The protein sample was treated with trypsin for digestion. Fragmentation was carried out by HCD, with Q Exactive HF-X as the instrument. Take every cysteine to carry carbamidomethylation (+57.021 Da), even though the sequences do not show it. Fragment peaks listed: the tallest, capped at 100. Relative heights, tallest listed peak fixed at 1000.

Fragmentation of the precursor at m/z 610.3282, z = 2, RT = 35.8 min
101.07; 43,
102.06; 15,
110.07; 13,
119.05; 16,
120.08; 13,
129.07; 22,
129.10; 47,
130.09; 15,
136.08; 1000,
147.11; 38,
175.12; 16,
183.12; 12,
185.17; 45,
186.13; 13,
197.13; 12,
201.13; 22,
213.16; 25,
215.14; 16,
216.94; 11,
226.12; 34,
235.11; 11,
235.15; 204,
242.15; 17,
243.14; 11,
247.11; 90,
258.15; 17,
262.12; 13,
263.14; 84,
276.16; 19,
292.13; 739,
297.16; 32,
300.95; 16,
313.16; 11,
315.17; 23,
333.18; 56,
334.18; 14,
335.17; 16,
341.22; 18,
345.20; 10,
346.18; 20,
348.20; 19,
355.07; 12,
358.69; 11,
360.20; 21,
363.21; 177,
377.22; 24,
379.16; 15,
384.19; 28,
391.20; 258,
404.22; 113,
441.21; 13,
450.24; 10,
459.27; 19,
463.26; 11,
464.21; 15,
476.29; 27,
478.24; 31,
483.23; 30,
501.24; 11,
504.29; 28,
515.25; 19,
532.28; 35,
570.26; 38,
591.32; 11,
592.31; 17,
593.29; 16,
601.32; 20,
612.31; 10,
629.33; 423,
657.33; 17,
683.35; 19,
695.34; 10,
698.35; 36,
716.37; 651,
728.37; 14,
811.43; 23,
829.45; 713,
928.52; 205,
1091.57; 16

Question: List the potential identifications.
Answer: GAYVISPQAGEK 0.99

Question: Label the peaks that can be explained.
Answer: 147.11 [y1+] | 276.16 [y2+] | 333.18 [y3+] | 404.22 [y4+] | 532.28 [y5+] | 629.33 [y6+] | 315.17 [y6++] | 716.37 [y7+] | 358.69 [y7++] | 829.45 [y8+] | 928.52 [y9+] | 129.07 [b2+] | 292.13 [b3+] | 391.20 [b4+] | 504.29 [b5+] | 591.32 [b6+] | 129.10 [y1-H2O+] | 130.09 [y1-NH3+] | 258.15 [y2-H2O+] | 515.25 [y5-NH3+] | 612.31 [y6-NH3+] | 698.35 [y7-H2O+] | 811.43 [y8-H2O+] | 101.07 [a2+] | 363.21 [a4+] | 476.29 [a5+] | 601.32 [p-H2O++] | 183.12 [int(IS-H2O)] | 185.17 [int(VI-CO)] | 201.13 [int(IS)] | 213.16 [int(VI)] | 226.12 [int(PQ)] | 235.11 [int(AY)] | 235.15 [int(YV-CO)] | 263.14 [int(YV)] | 297.16 [int(PQA)] | 313.16 [int(SPQ)] | 384.19 [int(SPQA)] | 483.23 [int(PQAGE)] | 102.06 [imm. E] | 136.08 [imm. Y]

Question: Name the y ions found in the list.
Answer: y1, y2, y3, y4, y5, y6, y7, y8 and y9.

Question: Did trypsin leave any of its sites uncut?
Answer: No.